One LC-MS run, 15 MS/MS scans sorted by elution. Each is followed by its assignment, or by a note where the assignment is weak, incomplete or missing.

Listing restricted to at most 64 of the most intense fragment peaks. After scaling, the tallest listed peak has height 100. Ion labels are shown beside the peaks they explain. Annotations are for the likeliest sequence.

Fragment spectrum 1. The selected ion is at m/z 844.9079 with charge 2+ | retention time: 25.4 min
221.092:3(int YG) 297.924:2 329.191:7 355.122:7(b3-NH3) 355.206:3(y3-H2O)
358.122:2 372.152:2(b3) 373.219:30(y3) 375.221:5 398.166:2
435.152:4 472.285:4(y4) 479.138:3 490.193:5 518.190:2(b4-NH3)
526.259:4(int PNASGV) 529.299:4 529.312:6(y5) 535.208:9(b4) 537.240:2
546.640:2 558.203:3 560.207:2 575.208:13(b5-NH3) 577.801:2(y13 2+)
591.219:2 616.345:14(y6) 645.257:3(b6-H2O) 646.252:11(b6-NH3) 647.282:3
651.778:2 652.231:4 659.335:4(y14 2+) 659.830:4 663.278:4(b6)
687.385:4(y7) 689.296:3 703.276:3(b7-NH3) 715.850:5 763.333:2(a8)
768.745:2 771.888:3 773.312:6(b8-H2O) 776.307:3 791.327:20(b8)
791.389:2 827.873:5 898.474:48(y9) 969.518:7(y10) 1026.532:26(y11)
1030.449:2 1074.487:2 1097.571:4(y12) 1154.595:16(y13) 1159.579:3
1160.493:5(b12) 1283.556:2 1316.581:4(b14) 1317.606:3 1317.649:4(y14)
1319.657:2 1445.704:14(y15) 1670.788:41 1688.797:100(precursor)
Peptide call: QDQYGAGAPNASGVPTR (firm)
Modified residues: none | Cleavage: one end was not made by the enzyme

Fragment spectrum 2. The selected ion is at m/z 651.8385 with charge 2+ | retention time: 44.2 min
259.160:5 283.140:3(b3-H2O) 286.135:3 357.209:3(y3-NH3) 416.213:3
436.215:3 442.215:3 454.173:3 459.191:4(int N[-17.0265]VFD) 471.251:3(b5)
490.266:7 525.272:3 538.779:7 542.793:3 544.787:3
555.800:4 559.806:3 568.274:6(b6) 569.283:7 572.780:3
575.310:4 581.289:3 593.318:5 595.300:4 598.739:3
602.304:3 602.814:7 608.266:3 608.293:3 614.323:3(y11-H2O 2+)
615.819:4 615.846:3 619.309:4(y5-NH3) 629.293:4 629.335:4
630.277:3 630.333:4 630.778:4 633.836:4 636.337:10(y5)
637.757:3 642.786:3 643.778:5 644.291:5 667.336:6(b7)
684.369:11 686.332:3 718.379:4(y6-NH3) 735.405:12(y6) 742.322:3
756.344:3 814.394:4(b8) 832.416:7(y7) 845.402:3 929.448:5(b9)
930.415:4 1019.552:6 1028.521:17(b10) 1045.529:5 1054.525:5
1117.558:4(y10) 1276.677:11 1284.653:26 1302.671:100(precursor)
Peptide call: GKDGIN[-17.0265]VFDVQK (tentative); or GKDGINVFDVQ[-17.0265]K (speculative)
Same sequence; the site is what is uncertain.

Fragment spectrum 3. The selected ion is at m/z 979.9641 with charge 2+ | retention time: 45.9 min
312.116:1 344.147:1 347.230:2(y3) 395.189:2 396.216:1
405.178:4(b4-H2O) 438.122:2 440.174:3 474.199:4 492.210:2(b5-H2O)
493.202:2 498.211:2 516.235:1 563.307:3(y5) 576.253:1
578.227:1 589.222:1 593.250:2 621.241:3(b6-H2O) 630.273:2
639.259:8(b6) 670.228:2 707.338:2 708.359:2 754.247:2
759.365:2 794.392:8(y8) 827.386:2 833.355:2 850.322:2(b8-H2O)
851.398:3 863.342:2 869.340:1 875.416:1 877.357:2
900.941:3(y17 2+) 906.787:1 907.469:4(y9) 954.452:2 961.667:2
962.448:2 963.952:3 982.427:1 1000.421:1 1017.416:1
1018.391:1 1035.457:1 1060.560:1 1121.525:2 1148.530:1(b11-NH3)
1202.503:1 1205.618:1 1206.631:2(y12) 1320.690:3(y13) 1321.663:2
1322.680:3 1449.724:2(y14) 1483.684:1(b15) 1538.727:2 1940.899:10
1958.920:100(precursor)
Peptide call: TGTYSENN[+0.9840]LALSGSSESIK (good)
Modified residues: deamidation on N8

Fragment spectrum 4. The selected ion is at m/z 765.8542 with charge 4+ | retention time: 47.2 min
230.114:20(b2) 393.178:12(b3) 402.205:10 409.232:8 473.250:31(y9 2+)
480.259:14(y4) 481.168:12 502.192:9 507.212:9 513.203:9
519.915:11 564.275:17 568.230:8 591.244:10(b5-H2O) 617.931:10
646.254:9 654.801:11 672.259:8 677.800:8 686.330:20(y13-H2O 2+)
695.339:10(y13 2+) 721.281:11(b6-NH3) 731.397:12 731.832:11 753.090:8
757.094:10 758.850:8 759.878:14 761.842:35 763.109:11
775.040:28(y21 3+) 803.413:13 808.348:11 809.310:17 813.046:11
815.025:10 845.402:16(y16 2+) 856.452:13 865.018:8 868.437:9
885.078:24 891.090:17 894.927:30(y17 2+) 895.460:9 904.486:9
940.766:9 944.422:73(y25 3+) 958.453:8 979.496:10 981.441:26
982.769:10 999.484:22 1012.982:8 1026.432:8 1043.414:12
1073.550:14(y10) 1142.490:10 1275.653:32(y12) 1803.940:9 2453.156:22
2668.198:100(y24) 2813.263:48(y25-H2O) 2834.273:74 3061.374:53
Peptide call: TQYSEEYHSFVN[+0.9840]GQNTTQGGTHLAAYR (tentative); or TQYSEEYHSFVNGQ[+0.9840]NTTQGGTHLAAYR (speculative); or TQYSEEYHSFVNGQN[+0.9840]TTQGGTHLAAYR (speculative)
Same sequence; the site is what is uncertain.

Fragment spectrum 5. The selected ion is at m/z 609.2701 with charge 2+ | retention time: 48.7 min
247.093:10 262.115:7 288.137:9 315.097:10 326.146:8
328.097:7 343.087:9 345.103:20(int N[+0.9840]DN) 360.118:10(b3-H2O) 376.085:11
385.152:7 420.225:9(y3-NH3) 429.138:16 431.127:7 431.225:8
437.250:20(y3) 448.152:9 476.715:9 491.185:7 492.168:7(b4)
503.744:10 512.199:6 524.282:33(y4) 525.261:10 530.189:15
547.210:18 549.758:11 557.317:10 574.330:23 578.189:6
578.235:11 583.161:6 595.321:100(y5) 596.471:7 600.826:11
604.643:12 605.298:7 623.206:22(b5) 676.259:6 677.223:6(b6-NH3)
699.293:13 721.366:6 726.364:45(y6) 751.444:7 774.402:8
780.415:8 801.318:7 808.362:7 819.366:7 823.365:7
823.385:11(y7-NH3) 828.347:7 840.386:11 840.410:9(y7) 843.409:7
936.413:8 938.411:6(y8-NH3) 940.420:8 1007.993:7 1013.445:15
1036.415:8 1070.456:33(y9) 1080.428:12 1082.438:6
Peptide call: FN[+0.9840]DNMASYVR (fair); or FNDN[+0.9840]MASYVR (speculative)
Same sequence; the site is what is uncertain.

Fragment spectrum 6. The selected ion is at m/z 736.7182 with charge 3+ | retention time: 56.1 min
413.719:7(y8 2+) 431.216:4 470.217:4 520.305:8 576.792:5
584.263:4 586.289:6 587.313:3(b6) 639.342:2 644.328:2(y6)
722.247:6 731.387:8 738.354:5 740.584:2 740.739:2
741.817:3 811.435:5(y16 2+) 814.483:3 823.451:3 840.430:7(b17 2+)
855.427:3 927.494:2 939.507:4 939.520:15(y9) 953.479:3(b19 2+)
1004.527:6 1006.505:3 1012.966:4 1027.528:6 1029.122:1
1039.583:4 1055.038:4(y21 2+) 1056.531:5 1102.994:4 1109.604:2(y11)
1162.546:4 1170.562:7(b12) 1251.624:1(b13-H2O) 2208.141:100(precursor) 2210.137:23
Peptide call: VGSETIKGDPDAVLT[-18.0106]VDEPVGK (speculative)

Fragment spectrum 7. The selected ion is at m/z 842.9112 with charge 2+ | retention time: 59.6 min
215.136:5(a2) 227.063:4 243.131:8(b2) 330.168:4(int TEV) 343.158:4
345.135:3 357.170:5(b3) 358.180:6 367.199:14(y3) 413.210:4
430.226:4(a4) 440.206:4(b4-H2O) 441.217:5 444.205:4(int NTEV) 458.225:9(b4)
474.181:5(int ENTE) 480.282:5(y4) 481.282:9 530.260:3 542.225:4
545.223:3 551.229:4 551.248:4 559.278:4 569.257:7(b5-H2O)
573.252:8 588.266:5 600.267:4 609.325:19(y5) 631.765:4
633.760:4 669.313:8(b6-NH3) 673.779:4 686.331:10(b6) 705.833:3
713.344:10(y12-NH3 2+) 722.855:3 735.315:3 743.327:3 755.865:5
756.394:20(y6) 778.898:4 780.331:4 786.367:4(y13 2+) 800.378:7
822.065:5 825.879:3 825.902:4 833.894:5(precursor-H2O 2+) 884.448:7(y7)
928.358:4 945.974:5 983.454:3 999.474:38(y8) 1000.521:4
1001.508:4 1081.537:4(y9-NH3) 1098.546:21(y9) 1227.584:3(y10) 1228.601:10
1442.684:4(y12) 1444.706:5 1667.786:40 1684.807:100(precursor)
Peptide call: LENTEVN[+0.9840]QFELGYK (fair); or LENTEVNQ[+0.9840]FELGYK (speculative)
Same sequence; the site is what is uncertain.

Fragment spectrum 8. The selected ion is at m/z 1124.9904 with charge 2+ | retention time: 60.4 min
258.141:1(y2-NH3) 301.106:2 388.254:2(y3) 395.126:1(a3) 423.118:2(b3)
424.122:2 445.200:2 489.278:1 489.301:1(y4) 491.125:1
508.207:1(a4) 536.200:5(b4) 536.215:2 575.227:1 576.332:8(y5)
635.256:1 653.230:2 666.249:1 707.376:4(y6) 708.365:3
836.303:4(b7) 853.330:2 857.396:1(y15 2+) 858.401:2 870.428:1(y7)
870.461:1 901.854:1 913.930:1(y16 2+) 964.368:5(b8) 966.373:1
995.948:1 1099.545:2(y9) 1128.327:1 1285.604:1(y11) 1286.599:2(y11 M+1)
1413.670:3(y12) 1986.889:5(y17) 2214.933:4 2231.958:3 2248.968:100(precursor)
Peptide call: MMC[+57.0215]LN[+0.9840]GQQGEQTYMSTLQK (good); or MMC[+57.0215]LNGQ[+0.9840]QGEQTYMSTLQK (speculative)
Same sequence; the site is what is uncertain.
Modified residues: carbamidomethylation on C3 and deamidation on N5

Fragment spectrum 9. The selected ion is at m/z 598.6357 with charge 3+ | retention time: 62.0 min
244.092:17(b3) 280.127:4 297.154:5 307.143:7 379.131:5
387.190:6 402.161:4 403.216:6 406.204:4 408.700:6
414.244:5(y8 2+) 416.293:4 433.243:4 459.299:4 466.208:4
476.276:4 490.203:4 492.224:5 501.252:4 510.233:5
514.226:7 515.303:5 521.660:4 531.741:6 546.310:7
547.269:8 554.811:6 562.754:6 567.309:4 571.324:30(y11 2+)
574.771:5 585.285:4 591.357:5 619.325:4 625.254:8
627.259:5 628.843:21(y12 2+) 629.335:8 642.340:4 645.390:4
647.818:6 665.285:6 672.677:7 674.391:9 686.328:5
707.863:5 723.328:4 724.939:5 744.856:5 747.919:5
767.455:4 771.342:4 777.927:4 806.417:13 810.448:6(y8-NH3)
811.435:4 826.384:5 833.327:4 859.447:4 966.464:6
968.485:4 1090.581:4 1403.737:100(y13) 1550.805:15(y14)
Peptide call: GGEFFDNTVASLRPAGR (good)
Modified residues: none | Cleavage: one end was not made by the enzyme

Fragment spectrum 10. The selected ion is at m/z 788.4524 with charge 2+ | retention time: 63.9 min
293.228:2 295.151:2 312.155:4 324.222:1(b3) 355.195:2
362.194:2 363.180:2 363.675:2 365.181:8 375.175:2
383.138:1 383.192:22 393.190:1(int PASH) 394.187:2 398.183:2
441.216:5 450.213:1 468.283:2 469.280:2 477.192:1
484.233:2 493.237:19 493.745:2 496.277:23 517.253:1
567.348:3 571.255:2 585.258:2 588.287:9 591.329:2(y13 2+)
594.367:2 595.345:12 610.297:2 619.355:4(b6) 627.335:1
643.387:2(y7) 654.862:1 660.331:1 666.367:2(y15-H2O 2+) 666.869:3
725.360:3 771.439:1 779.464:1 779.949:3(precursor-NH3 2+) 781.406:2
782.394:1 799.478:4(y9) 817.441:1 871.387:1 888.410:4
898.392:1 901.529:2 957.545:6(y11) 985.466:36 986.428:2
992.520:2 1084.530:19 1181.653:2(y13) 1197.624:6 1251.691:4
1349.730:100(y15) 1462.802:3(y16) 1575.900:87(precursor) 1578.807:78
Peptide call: LIPASHGTGVIAGGAVR (speculative)

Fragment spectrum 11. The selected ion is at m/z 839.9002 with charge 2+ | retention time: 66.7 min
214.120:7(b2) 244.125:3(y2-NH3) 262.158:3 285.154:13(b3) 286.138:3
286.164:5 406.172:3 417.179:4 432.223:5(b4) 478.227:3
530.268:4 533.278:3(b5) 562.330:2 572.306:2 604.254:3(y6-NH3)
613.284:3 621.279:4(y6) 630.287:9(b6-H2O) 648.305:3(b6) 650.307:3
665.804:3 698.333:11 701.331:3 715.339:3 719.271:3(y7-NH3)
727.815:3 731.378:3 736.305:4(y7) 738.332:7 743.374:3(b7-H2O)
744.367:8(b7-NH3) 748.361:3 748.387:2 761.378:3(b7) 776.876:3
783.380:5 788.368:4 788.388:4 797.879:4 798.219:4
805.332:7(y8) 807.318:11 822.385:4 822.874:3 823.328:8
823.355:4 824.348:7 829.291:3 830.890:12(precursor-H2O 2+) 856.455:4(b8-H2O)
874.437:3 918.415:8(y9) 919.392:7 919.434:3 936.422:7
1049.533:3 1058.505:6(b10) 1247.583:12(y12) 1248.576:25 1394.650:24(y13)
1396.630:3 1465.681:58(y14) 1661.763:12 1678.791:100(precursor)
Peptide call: NVAFTDILS[-18.0106]DGSSENK (tentative); or NVAFTD[-18.0106]ILSDGSSENK (speculative); or NVAFT[-18.0106]DILSDGSSENK (speculative)
Same sequence; the site is what is uncertain.

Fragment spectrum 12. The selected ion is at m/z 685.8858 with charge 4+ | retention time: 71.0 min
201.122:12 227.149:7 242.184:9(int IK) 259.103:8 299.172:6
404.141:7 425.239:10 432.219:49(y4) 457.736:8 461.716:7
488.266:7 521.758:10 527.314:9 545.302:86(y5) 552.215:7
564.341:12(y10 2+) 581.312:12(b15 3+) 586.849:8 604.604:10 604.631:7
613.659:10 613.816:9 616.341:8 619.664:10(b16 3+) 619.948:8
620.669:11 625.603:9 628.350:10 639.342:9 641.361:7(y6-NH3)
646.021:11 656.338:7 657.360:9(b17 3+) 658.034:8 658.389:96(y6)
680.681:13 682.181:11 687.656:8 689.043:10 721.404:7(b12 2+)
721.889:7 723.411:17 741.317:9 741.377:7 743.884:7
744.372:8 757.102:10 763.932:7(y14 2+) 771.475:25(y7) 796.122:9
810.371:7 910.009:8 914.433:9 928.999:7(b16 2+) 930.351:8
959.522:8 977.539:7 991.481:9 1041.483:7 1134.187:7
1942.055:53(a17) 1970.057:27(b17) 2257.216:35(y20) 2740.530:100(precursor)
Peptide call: IEIKPQVDKYNIN[+0.9840]GKDIIILAEGR (good); or IEIKPQVDKYN[+0.9840]INGKDIIILAEGR (speculative)
Same sequence; the site is what is uncertain.
Modified residues: deamidation on N13

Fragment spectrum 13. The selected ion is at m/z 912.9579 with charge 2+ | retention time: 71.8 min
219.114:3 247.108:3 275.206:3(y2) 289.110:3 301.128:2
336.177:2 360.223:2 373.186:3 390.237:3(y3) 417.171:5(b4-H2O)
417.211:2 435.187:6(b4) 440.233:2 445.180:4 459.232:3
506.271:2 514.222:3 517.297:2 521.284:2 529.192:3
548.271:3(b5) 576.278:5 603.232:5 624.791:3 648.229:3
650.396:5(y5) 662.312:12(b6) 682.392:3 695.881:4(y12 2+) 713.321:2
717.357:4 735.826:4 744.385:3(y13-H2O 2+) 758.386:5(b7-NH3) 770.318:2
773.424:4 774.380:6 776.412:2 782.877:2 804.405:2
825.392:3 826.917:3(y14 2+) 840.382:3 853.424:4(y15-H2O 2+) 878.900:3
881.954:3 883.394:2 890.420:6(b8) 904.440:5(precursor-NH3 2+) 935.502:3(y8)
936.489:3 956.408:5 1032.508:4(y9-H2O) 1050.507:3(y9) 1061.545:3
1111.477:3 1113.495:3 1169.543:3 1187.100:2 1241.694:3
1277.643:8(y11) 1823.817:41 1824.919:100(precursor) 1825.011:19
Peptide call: TAFDINLN[+0.9840]GNNLFDKK (good); or TAFDINLNGNN[+0.9840]LFDKK (speculative)
Same sequence; the site is what is uncertain.
Modified residues: deamidation on N8

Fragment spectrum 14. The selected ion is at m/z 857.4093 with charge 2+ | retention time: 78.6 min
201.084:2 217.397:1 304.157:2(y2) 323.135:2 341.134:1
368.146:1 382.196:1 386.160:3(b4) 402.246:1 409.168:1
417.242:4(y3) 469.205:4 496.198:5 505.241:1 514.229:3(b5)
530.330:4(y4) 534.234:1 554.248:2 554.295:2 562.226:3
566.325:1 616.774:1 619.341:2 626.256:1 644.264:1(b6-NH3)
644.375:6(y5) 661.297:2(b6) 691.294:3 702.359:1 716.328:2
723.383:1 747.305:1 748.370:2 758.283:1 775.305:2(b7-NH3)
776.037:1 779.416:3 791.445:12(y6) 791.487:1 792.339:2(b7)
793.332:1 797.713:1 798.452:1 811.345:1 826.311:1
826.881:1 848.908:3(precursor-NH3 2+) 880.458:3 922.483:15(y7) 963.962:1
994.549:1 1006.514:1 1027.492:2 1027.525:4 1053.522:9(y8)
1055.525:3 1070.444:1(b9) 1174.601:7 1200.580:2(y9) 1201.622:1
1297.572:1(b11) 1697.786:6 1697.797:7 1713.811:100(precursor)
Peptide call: VN[+0.9840]GNQFMMFNIIER (good); or VNGN[+0.9840]QFMMFNIIER (speculative)
Same sequence; the site is what is uncertain.
Modified residues: deamidation on N2

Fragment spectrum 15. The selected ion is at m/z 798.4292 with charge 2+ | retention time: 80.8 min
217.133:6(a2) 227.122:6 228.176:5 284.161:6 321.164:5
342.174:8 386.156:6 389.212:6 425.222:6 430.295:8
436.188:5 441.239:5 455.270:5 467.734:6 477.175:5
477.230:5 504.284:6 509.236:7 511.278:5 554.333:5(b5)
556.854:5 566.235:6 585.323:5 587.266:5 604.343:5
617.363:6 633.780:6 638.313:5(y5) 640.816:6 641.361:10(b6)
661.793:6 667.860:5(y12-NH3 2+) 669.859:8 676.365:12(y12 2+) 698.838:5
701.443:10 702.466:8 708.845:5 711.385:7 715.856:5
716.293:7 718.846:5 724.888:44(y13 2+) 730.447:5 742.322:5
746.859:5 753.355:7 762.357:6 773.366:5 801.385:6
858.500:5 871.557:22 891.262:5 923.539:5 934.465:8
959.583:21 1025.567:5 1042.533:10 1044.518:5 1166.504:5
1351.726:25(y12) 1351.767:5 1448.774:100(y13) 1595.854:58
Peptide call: FPPVISGLFDVYNK (fair)

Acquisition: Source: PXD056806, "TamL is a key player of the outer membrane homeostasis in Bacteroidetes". The sample was prepared from Flavobacterium johnsoniae. Conditions of this sample: medium: CYE medium. The proteins underwent trypsin digestion. Source instrument: timsTOF Pro.